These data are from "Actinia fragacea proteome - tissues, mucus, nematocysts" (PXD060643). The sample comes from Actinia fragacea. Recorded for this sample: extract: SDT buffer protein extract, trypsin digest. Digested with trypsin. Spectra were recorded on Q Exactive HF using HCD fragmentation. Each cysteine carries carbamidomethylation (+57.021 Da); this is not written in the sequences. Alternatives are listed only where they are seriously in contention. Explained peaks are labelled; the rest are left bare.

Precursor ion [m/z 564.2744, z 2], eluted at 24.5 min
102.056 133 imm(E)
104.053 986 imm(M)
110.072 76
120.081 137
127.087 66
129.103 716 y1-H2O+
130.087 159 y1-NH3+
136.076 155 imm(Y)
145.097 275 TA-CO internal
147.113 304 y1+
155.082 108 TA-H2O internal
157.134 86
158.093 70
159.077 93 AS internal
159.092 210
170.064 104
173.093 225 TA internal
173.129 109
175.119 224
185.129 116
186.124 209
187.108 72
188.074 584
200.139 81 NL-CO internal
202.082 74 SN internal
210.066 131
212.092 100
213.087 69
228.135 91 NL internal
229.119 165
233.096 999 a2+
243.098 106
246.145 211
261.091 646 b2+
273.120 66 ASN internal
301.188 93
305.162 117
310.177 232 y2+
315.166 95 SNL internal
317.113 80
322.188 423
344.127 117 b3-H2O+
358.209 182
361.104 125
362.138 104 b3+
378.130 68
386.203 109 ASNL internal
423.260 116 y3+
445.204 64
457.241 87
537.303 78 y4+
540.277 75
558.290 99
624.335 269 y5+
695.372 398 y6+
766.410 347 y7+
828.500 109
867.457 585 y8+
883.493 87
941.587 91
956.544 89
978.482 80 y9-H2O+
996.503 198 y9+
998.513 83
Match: METAASNLYK [99%]
Modified residues: none
Elemental formula: C48H78N12O17S
Theoretical neutral mass: 1126.5329 Da
Precursor mass error: +1.2 ppm
Explained intensity: 62%
Bonds covered: 9 of 9
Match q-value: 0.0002
Measured neutral mass: 1126.534 Da
Order not shown by the fragments: none